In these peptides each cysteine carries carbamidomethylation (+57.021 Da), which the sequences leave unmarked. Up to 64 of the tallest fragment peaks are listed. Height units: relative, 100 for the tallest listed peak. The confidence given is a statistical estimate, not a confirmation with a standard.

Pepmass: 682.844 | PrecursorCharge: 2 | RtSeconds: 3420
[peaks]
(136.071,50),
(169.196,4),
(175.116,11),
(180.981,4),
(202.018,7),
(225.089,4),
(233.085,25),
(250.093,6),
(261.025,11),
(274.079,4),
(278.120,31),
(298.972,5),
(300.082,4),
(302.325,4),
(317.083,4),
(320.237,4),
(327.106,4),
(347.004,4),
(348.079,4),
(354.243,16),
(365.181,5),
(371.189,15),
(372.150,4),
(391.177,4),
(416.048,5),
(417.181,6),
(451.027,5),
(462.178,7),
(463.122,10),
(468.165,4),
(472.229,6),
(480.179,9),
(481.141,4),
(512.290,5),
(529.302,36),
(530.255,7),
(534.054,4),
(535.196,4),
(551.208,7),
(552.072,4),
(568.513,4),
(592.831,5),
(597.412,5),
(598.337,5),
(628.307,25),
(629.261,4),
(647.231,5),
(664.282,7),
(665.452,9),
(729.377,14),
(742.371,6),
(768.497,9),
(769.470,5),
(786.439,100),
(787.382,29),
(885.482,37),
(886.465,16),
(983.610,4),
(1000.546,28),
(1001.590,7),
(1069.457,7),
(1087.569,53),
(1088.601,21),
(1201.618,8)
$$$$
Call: YNSDVGTVGTPVR
Confidence: 0.99
Close rivals: none
Modifications: none | Bond coverage: 7 of 12 | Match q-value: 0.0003 | Observed mass: 1363.673 Da
Fragment matches: 175.116 [y1], 529.302 [y5], 786.439 [y8], 885.482 [y9], 1000.546 [y10], 1087.569 [y11], 1201.618 [y12], 278.120 [b2], 480.179 [b4], 512.290 [y5-17], 462.178 [b4-18], 136.071 [a1]

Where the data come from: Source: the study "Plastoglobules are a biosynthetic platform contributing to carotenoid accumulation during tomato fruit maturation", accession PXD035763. The sample was sourced from Solanum lycopersicum. Conditions of this sample: strain: Micro-Tom; material: fruit plastoglobules. Protease: trypsin. Analysis was carried out on Orbitrap Exploris 480.